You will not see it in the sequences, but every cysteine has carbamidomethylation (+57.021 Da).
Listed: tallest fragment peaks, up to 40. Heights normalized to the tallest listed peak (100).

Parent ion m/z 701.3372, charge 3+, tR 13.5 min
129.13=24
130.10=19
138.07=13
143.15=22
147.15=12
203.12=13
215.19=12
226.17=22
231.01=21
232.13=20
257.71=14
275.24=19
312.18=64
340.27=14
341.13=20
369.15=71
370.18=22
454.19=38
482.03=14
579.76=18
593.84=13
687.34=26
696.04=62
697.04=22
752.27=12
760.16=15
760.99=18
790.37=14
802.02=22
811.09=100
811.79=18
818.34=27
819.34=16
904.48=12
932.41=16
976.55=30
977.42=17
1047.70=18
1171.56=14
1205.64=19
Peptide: [Gln->pyro-Glu]-QEAGITEGQGTAGEEEEKKK (almost certain, 99%)
Explained intensity: 55%
Cleavages seen: 10 of 19
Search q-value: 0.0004
Fragment assignments: 129.13 y1-H2O, 138.07 y2++, 147.15 y1, 275.24 y2, 312.18 b3, 369.15 b4, 370.18 b4 M+1, 687.34 y13-NH3++ or y13-H2O++, 696.04 y13++, 790.37 y6, 802.02 y15-H2O++, 811.09 y15++, 976.55 y8, 977.42 y8 M+1, 1047.70 y9, 1205.64 y11

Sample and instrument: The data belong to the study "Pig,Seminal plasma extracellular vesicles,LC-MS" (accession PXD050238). The biological source of the sample is Sus scrofa domesticus. The sample: strain: Yorkshire; material: seminal plasma extracellular vesicles; extract: ultracentrifugation-isolated vesicles, urea lysis, FASP trypsin digest. Digested with trypsin. Which instrument and fragmentation? Orbitrap Fusion and HCD. Fragment tolerance: 0.5 m/z.